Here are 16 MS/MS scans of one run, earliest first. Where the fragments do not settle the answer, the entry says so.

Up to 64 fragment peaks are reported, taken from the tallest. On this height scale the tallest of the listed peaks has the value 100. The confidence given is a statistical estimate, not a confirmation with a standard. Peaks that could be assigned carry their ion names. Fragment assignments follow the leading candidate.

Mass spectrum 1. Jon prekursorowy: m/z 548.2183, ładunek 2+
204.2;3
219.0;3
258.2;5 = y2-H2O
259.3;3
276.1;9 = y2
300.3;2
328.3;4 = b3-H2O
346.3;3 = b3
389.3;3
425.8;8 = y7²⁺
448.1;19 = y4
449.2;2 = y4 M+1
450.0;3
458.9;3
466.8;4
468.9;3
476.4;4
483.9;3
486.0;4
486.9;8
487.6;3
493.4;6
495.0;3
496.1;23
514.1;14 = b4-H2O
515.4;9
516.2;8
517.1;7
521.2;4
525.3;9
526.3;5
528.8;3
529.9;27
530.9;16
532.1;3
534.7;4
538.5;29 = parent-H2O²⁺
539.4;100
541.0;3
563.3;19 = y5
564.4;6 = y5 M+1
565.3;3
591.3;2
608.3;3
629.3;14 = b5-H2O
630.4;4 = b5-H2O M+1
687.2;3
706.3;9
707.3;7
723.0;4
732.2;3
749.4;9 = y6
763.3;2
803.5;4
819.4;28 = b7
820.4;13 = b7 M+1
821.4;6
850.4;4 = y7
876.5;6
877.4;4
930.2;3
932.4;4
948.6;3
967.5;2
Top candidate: EDTWDGDEK as its M+1 isotope
Certainty: high, 90%

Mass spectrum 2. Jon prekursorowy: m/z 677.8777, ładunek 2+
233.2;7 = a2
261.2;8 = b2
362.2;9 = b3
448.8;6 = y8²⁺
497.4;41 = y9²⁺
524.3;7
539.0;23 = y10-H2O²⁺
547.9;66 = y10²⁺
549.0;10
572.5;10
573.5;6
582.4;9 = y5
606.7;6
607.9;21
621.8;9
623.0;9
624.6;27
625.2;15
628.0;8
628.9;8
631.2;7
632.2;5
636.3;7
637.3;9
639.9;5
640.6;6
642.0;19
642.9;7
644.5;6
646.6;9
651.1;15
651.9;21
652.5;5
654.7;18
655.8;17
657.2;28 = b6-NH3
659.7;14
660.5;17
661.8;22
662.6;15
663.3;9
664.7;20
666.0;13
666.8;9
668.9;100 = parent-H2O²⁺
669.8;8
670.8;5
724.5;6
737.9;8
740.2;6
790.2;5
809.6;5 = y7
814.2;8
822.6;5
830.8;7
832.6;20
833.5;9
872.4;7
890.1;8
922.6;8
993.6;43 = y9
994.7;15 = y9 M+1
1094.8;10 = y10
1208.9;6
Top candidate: IFTPSQVNHLAK
Certainty: moderate, 80%
Alternatives: another sequence or form (very low, 20%)

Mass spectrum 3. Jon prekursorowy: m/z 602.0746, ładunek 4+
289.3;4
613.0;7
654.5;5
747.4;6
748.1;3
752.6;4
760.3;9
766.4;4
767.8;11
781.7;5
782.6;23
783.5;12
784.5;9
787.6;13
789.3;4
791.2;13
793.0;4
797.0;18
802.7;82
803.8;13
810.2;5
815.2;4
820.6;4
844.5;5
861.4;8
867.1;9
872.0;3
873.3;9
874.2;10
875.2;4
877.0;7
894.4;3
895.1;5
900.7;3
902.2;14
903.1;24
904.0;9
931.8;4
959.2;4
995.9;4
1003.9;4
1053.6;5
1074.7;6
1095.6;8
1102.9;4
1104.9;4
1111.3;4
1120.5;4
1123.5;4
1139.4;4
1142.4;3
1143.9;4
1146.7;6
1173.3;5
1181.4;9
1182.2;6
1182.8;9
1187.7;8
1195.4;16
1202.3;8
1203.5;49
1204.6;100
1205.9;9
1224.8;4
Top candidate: no reliable match

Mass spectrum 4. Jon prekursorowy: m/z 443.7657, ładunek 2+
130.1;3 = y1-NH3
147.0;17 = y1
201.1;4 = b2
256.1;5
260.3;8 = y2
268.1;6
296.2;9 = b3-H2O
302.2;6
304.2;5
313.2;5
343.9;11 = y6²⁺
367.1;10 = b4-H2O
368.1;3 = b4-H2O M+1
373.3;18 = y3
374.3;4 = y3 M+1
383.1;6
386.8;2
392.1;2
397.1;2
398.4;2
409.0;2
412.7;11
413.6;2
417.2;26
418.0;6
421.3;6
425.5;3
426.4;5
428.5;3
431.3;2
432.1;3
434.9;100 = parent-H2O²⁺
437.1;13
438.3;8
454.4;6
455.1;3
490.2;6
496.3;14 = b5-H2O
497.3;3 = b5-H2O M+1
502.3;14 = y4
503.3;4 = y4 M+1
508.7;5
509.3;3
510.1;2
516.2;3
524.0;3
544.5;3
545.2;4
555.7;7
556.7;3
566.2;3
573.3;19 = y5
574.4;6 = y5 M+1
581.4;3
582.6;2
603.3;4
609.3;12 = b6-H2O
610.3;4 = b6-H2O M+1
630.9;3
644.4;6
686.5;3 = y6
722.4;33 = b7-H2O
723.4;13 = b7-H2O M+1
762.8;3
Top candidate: EAIAEIIK
Certainty: very high, 98%

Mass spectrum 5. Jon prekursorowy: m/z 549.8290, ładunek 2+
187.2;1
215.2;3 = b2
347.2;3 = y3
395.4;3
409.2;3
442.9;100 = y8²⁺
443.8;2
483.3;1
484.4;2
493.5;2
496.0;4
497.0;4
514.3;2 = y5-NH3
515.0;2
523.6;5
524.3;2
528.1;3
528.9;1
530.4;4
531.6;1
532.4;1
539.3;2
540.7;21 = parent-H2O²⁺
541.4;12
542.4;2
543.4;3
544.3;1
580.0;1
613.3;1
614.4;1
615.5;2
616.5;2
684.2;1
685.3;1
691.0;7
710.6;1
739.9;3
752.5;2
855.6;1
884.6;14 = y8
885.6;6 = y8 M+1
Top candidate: LTPQQALSLK
Certainty: low, 45%
Alternatives: another sequence or form (low, 55%)

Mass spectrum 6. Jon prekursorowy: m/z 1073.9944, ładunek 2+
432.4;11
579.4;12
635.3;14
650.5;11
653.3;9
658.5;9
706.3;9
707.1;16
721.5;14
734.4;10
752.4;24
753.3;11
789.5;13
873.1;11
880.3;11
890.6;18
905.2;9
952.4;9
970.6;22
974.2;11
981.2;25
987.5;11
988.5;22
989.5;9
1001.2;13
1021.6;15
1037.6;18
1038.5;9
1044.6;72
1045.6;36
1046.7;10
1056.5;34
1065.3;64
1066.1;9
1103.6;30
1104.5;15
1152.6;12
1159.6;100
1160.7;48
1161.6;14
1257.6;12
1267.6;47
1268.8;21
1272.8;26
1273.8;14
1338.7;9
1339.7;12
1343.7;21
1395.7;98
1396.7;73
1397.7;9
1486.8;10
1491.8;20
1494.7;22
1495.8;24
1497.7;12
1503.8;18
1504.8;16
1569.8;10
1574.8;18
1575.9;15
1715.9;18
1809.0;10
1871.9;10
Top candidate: not identified

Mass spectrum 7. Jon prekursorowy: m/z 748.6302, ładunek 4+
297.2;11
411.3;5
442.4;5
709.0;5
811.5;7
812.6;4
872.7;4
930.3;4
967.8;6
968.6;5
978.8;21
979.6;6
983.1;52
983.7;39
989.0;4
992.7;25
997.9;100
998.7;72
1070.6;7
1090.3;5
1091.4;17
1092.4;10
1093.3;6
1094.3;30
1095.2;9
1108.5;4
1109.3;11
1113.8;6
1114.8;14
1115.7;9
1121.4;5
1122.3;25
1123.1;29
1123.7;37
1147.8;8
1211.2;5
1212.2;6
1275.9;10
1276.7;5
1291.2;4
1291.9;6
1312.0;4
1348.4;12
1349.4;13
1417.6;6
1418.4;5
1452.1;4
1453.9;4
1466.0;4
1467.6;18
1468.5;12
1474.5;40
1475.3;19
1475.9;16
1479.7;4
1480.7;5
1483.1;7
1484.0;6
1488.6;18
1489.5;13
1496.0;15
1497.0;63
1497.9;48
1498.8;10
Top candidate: unknown

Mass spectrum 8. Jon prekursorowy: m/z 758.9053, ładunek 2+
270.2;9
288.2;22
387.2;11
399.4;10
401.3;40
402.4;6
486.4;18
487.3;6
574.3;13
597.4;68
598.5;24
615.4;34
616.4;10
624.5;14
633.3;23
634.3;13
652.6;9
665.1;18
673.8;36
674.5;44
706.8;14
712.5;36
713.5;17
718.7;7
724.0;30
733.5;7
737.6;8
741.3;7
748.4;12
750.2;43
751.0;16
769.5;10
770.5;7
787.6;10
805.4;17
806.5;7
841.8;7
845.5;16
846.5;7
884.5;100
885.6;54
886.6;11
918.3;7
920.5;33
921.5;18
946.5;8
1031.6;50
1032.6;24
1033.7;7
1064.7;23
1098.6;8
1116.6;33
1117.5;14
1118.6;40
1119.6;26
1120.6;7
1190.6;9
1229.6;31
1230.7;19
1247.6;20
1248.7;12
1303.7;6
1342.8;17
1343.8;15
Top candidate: unassigned

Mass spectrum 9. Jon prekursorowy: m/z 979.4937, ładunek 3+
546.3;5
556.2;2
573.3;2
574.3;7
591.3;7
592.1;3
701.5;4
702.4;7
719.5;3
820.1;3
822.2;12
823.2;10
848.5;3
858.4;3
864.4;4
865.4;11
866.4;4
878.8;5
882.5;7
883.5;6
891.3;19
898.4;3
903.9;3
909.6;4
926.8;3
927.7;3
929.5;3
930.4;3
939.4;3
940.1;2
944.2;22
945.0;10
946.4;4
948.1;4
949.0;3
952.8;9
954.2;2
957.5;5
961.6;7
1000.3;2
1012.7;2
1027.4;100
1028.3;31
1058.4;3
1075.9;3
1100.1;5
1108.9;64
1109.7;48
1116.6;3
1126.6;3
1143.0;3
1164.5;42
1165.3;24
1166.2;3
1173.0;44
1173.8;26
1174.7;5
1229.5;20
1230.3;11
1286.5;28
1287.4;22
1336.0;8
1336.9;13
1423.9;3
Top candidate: no reliable match

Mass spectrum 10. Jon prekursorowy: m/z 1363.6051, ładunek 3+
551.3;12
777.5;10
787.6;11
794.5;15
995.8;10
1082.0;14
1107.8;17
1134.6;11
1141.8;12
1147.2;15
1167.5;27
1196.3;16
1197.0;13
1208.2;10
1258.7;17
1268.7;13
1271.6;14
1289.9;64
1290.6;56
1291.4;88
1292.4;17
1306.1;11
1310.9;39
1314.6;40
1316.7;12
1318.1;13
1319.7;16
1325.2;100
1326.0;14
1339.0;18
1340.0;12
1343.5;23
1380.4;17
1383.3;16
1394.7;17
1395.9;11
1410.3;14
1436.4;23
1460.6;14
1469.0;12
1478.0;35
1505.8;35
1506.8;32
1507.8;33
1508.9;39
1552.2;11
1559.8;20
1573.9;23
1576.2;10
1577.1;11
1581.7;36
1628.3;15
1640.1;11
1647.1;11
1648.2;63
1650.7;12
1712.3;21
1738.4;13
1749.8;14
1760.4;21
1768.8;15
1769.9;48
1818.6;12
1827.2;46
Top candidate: no reliable match

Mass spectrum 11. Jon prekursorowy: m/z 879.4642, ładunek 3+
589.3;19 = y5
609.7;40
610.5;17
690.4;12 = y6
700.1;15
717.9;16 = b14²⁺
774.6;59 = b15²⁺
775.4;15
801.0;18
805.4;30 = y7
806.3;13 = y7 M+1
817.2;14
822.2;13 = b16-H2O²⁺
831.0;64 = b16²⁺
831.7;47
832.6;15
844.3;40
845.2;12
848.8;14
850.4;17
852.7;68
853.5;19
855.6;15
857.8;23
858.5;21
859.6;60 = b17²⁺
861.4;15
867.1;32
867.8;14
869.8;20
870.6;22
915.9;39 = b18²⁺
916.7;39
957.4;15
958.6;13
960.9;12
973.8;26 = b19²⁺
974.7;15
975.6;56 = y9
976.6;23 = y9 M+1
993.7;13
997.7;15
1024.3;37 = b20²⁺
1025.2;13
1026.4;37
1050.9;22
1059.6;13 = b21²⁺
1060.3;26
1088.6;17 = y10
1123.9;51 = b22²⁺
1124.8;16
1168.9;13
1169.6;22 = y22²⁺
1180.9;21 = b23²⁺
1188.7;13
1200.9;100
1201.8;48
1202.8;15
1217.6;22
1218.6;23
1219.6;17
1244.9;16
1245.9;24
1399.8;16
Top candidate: ALLGLIHPDSGTMQILGLDTAQNEK as its M+1 isotope
Certainty: high, 90%

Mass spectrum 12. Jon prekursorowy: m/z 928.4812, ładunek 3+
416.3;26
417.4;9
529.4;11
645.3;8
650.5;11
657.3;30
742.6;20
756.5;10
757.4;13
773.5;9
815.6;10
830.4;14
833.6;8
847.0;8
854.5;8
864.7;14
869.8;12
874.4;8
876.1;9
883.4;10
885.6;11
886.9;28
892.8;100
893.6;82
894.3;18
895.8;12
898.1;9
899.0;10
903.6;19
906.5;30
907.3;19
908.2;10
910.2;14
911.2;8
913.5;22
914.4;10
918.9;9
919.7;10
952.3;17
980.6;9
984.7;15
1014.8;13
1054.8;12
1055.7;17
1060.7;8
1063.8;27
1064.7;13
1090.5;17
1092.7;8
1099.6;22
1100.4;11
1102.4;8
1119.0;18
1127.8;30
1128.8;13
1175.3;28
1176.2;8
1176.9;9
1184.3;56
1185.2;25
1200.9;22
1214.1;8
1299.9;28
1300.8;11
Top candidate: unassigned

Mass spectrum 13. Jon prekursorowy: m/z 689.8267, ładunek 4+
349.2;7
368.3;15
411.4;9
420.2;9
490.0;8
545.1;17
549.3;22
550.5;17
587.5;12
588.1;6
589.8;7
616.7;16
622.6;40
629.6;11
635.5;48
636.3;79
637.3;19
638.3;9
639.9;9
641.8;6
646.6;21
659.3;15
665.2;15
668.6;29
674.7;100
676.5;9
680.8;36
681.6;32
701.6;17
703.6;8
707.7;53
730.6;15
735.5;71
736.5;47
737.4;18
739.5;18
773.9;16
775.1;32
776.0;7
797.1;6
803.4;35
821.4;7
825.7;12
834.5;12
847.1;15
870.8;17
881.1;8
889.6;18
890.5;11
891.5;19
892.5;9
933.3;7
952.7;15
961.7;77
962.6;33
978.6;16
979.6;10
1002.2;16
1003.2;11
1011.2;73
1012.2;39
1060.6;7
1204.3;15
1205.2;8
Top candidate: no confident match

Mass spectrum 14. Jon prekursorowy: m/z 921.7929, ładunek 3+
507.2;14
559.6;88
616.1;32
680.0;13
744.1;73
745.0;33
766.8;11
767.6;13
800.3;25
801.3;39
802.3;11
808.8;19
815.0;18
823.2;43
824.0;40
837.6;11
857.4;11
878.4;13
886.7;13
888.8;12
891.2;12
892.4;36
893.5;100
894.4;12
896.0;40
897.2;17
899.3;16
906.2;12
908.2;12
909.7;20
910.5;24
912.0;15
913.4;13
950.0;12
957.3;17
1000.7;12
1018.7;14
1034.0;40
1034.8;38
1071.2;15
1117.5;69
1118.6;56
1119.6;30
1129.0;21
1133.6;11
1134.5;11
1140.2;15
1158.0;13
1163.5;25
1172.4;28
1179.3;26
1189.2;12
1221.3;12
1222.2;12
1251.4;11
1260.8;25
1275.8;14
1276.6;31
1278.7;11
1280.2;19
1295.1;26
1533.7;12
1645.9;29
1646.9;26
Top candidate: no reliable match

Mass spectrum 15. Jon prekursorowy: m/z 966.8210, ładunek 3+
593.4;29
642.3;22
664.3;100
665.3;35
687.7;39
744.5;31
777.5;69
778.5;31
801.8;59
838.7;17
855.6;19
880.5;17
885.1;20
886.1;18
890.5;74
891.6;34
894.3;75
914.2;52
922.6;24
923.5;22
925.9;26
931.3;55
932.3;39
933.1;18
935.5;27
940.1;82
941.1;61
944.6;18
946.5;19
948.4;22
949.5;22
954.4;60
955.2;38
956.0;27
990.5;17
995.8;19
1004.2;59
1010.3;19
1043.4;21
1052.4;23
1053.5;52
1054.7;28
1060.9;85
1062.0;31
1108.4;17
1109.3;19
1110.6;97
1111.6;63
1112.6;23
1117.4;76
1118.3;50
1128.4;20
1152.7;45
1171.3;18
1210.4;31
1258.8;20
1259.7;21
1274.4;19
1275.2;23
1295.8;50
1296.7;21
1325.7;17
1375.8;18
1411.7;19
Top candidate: no reliable match

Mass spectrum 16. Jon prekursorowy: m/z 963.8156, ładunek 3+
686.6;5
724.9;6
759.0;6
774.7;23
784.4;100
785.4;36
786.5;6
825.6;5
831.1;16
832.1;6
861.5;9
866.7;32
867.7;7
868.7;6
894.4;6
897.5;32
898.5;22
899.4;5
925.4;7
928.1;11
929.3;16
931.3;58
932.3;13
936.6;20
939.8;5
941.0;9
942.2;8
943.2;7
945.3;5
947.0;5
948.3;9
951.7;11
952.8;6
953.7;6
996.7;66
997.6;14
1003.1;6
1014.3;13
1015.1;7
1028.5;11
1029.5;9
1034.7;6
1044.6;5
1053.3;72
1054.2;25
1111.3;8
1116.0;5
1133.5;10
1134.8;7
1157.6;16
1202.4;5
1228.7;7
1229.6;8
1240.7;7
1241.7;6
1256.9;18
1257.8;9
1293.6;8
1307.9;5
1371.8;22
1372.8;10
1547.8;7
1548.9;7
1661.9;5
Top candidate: no confident match

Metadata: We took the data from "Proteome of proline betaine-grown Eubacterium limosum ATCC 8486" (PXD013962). The sample was taken from Eubacterium limosum. Recorded for this sample: strain: ATCC 8486; material: cells; medium: defined medium with 50 mM proline betaine; treatment: growth substrate proline betaine. The protease used was trypsin. These spectra were measured on Orbitrap Fusion. MS2 resolution: low (0.5 m/z tolerance).